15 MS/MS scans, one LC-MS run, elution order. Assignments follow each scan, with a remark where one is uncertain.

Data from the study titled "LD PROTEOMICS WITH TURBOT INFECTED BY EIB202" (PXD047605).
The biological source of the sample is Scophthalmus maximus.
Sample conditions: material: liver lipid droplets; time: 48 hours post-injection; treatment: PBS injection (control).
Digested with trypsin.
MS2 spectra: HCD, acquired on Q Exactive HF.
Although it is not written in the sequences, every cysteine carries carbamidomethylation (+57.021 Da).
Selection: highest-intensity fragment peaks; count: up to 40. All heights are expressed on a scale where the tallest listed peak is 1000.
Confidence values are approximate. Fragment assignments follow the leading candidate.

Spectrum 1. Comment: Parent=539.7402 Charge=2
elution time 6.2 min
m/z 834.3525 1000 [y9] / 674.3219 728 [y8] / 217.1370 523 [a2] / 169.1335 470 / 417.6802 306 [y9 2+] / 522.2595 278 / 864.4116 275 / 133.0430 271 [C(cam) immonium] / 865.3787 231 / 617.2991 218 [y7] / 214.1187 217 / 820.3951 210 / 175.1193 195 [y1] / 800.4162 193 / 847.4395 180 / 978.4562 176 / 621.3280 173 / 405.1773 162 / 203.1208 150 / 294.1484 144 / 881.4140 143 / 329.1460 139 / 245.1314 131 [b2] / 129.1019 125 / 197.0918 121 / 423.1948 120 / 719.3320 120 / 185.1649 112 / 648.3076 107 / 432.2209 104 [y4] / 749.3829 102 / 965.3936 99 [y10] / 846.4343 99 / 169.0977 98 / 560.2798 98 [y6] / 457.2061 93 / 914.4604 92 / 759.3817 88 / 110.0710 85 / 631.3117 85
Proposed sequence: LMCGGGAAADR
ID confidence: 99%
Calculated monoisotopic mass: 1077.4695 Da; Precursor mass error: -3.4 ppm; Neutral mass: 1077.466 Da
Further peaks fit a co-eluting peptide: VNDQVVEM[Oxidation]K/2 at m/z 539.27, with b2 (214.1187) | y2 (294.1484) | b3 (329.1460) | b4 (457.2061) | y4 (522.2595) | y5 (621.3280) | y6 (749.3829) | y7 (864.4116) | y8 (978.4562)

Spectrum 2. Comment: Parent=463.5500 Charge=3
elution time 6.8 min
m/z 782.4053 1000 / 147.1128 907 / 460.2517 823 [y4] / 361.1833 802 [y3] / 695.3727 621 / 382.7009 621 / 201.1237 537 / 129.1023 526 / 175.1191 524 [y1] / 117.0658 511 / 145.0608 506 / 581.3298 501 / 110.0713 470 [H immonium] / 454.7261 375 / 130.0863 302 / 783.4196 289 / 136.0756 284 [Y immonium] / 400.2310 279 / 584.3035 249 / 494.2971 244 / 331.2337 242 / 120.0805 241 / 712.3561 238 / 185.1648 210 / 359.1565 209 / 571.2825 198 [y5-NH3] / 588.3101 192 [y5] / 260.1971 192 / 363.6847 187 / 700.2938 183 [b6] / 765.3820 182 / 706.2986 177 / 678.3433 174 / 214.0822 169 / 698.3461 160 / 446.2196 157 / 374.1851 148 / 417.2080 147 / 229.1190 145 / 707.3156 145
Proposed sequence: MPHGYNTQVGER
ID confidence: 90%
Calculated monoisotopic mass: 1387.6303 Da; Precursor mass error: -1.5 ppm; Neutral mass: 1387.628 Da
Further peaks fit a co-eluting peptide: GSSNSYAIK/2 at m/z 463.73, with b2 (145.0608) | y1 (147.1128) | y2 (260.1971) | y3 (331.2337) | y4 (494.2971) | y5 (581.3298) | y6 (695.3727) | y7 (782.4053)

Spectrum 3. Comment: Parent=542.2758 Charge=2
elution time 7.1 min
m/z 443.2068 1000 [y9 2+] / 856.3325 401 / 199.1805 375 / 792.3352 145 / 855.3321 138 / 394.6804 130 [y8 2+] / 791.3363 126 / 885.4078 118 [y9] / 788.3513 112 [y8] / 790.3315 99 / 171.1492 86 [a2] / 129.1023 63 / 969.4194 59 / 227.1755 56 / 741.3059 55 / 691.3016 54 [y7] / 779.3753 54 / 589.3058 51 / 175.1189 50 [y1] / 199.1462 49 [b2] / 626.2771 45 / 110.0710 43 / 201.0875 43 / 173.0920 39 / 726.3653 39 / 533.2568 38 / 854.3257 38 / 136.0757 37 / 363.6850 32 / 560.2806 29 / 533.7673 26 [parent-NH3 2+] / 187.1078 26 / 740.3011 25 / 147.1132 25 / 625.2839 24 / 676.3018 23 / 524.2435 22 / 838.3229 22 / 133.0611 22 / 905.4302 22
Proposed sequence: VVPPTGDEGGR
ID confidence: 90%
Calculated monoisotopic mass: 1082.5356 Da; Precursor mass error: +1.3 ppm; Neutral mass: 1082.537 Da

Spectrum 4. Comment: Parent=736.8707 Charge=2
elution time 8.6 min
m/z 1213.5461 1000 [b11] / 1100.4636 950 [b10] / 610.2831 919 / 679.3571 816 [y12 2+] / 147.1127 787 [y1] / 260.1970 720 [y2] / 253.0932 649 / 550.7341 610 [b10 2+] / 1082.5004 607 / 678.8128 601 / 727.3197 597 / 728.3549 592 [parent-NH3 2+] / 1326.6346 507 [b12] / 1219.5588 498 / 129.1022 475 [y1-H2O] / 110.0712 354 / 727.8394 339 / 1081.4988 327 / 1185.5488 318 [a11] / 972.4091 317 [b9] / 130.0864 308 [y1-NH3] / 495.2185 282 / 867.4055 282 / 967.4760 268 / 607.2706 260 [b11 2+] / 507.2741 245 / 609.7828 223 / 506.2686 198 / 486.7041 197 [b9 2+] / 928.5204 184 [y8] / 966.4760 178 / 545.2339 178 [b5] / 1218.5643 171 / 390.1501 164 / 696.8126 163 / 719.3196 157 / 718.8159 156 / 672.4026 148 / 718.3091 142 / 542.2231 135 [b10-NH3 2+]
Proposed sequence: DSGERPSNEQIIK
ID confidence: 99%
Calculated monoisotopic mass: 1471.7267 Da; Precursor mass error: +0.1 ppm; Neutral mass: 1471.727 Da

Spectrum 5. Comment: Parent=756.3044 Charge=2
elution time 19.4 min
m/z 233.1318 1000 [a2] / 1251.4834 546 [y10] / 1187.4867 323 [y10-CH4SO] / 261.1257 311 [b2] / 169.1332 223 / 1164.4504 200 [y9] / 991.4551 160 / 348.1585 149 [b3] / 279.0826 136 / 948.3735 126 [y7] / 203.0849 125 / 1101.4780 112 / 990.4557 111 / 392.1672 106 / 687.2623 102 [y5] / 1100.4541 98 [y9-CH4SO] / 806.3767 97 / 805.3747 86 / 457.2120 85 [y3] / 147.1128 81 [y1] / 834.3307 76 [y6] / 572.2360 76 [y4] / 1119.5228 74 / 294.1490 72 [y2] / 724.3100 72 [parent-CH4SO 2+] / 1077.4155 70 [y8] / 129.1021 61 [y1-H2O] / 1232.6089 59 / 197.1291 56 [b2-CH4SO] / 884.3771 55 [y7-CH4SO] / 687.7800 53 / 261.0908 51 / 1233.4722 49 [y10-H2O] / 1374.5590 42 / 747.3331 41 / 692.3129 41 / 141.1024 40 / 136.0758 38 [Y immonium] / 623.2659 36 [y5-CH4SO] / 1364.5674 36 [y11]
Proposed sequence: M[Oxidation]ISSENFDDYM[Oxidation]K
ID confidence: 99%
Calculated monoisotopic mass: 1510.5956 Da; Precursor mass error: -0.9 ppm; Neutral mass: 1510.594 Da

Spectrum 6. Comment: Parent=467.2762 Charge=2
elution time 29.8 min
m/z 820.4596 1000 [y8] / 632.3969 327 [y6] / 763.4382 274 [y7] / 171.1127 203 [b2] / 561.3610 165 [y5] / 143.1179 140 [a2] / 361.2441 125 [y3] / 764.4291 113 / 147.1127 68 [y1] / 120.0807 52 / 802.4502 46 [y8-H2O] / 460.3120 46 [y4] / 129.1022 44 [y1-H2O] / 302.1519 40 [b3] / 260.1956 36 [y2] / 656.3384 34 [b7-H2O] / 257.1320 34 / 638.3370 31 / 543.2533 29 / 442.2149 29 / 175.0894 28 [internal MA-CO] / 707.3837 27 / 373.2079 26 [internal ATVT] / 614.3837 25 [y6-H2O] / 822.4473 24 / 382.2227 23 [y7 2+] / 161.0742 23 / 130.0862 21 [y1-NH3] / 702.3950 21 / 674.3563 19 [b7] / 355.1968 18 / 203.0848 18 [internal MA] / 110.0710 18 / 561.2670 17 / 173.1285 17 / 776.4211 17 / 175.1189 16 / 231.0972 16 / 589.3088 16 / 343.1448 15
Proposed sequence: IGMATVTLK
ID confidence: 99%
Calculated monoisotopic mass: 932.5365 Da; Precursor mass error: +1.5 ppm; Neutral mass: 932.538 Da

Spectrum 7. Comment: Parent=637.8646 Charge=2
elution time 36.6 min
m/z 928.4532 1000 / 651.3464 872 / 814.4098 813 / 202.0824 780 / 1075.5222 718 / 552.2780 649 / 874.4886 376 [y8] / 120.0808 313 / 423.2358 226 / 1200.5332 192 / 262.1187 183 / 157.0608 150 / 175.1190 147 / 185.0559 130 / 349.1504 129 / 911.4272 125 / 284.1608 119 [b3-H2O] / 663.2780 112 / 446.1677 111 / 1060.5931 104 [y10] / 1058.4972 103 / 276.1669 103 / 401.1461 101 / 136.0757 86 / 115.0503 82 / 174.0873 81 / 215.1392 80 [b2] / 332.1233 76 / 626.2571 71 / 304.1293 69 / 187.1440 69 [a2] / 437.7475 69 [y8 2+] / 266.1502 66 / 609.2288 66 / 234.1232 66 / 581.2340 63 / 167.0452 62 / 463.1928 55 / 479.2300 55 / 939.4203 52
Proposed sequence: LTSVPLTLSSEK
ID confidence: 60%
Neutral mass: 1273.715 Da
Further peaks fit a co-eluting peptide: SNFNYVEFTR/2 at m/z 638.80, with y1 (175.1190) | b2 (202.0824) | y2 (276.1669) | b3 (349.1504) | y3 (423.2358) | b4 (463.1928) | y4 (552.2780) | b5 (626.2571) | y5 (651.3464) | y6 (814.4098) | y7 (928.4532) | y8 (1075.5222)

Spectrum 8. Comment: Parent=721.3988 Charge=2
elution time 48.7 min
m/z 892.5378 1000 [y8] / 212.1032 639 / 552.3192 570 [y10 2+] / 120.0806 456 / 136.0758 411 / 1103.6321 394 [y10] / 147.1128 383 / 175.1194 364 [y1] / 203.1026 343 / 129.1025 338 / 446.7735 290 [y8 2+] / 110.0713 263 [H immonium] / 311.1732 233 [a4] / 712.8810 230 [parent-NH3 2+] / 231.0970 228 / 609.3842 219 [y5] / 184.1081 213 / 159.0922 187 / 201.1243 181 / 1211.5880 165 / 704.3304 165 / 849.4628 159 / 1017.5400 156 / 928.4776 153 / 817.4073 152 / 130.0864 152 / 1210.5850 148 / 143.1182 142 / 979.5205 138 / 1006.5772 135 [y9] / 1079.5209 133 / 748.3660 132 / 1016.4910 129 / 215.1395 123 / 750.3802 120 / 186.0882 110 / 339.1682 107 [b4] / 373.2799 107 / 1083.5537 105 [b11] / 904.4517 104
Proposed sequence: [Gln->pyro-Glu]-QGGLPNPSVHLALR
ID confidence: 90%
Calculated monoisotopic mass: 1440.7837 Da; Precursor mass error: -0.5 ppm; Neutral mass: 1440.783 Da

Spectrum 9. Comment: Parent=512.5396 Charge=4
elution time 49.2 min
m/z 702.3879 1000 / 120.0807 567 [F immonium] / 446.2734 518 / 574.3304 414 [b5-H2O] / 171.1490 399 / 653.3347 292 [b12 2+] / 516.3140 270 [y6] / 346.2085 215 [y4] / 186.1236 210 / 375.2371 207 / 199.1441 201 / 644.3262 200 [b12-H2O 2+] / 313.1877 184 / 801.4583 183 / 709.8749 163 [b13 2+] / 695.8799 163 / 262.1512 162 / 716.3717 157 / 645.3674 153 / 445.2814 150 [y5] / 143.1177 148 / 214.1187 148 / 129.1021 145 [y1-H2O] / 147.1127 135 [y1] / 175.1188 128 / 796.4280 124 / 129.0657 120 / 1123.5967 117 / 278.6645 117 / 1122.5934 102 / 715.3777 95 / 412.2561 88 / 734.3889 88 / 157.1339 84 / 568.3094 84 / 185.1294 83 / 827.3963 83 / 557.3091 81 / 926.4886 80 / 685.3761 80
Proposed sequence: LELVHFHPTSSGLLAVGAAK
ID confidence: 90%
Calculated monoisotopic mass: 2046.1262 Da; Precursor mass error: +1.5 ppm; Neutral mass: 2046.129 Da
Further peaks fit a co-eluting peptide: VVNVSSFVGAQALSR/3 at m/z 511.95, with y1 (175.1188) | b2 (199.1441) | y2 (262.1512) | b3 (313.1877) | y3 (375.2371) | b4 (412.2561) | y4 (446.2734) | y6 (645.3674) | y7 (702.3879) | y8 (801.4583) | y11 (1122.5934)

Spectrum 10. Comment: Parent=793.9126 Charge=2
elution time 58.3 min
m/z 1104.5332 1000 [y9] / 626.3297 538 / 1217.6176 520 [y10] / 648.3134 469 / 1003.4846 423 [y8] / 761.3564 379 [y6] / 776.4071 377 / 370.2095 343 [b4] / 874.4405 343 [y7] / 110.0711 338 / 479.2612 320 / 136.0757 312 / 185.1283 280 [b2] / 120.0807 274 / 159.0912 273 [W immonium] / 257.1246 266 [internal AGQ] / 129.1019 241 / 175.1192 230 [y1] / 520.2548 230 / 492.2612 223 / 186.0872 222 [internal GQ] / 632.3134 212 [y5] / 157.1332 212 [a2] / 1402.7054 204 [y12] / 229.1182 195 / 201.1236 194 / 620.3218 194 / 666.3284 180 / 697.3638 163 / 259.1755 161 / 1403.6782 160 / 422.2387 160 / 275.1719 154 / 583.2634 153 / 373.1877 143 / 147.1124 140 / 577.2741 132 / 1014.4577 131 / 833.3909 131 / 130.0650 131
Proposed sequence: IAGQLTELEEAWAR
ID confidence: 99%
Calculated monoisotopic mass: 1585.8100 Da; Precursor mass error: +0.4 ppm; Neutral mass: 1585.811 Da

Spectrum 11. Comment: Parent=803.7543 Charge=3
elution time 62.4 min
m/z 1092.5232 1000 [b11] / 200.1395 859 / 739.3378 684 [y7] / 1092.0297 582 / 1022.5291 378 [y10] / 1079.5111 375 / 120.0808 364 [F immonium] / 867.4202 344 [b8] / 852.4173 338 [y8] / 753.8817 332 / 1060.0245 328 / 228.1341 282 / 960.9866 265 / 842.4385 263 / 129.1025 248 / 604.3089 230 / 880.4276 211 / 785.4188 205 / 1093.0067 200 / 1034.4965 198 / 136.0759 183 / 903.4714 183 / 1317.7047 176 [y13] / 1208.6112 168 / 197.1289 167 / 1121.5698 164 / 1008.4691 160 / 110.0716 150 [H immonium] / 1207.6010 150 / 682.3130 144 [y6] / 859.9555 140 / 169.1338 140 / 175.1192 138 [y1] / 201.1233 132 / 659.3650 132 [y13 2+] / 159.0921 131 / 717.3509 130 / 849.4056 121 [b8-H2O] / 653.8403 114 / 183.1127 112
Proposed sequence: HLEASLSEPGAPVVGILGTGDFSR
ID confidence: 90%
Calculated monoisotopic mass: 2408.2336 Da; Precursor mass error: +3.1 ppm; Protein's organism: Scophthalmus maximus; Neutral mass: 2408.241 Da
Further peaks fit a co-eluting peptide: NLDM[Oxidation]DSIVAEVKAQYEDIANR/3 at m/z 804.05, with b2 (228.1341) | y6 (717.3509) | y8 (1008.4691) | y9 (1079.5111) | y10 (1207.6010)

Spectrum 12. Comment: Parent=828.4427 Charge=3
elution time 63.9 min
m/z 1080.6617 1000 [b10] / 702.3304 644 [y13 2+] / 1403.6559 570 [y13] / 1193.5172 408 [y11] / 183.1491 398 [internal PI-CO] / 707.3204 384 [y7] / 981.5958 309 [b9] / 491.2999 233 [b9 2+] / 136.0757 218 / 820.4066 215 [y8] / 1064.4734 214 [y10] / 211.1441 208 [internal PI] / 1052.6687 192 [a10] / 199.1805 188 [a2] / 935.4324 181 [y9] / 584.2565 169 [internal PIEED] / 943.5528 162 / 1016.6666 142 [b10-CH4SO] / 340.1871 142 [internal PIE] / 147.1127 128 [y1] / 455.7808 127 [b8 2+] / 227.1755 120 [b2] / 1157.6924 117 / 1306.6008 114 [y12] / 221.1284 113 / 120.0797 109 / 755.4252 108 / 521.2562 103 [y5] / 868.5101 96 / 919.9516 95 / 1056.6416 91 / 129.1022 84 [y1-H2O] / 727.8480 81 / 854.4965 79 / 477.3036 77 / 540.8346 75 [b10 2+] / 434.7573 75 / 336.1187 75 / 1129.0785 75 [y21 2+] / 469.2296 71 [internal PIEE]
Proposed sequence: LLGLRPM[Oxidation]LAVPIEEDLGESTGEK
ID confidence: 99%
Calculated monoisotopic mass: 2482.2989 Da; Precursor mass error: +3.0 ppm; Neutral mass: 2482.306 Da

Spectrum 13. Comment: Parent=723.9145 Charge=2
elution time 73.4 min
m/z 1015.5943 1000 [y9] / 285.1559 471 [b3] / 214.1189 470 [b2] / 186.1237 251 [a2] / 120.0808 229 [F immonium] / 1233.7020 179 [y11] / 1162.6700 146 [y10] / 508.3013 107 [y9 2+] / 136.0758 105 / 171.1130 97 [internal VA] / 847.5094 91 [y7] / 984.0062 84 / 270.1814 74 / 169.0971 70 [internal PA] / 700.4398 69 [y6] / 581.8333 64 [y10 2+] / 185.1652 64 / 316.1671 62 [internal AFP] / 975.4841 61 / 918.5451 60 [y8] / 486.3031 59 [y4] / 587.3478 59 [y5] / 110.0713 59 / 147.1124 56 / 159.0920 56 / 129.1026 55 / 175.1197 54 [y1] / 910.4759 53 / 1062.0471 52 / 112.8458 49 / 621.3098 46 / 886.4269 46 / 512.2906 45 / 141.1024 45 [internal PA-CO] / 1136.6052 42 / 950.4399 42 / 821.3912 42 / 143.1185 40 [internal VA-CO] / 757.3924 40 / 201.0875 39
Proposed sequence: NVAFPAFLTPTLR
ID confidence: 90%
Calculated monoisotopic mass: 1445.8031 Da; Precursor mass error: +7.8 ppm; Neutral mass: 1445.814 Da

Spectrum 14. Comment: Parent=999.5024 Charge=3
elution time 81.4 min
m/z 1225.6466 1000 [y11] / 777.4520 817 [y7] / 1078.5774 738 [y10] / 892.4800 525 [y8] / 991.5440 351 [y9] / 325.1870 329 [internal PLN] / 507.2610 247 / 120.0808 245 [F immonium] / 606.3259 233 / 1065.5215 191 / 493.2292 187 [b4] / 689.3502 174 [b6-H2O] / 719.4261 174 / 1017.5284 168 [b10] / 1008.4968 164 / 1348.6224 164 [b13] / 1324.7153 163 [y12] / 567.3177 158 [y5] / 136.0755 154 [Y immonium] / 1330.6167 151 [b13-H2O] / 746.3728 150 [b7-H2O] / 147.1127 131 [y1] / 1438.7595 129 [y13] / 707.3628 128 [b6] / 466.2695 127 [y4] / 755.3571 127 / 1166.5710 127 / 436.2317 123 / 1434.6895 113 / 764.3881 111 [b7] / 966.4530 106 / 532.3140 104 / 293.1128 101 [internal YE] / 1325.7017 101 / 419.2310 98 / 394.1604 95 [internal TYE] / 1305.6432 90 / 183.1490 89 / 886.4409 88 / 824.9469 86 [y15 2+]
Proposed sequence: VTYELTGPGVDESPLNVFSVDPITGYVK
ID confidence: 90%
Calculated monoisotopic mass: 2995.5066 Da; Precursor mass error: -7.1 ppm; Neutral mass: 2995.485 Da
Further peaks fit a co-eluting peptide: ITAFVPNDGCLNFIEENDEVLVAGFGR/3 at m/z 999.48, with y4 (436.2317) | b5 (532.3140) | y12 (1305.6432) | y13 (1434.6895)

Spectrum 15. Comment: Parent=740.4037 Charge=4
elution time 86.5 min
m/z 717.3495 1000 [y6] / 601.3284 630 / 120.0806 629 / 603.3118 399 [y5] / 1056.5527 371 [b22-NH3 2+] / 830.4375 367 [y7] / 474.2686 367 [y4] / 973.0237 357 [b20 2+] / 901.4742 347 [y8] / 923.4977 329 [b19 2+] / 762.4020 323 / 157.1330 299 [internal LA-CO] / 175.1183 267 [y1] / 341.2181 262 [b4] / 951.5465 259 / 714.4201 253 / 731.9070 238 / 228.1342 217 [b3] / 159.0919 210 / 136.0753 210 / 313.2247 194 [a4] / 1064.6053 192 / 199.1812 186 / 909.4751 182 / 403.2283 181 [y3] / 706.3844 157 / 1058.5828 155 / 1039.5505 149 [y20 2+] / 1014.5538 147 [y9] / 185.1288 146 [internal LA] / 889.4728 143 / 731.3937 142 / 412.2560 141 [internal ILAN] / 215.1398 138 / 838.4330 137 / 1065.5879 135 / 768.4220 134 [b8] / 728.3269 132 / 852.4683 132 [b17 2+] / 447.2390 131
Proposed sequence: IGGILANELSVDEAALHAAVIAINEAVER
ID confidence: 99%
Calculated monoisotopic mass: 2957.5822 Da; Precursor mass error: +1.2 ppm; Neutral mass: 2957.586 Da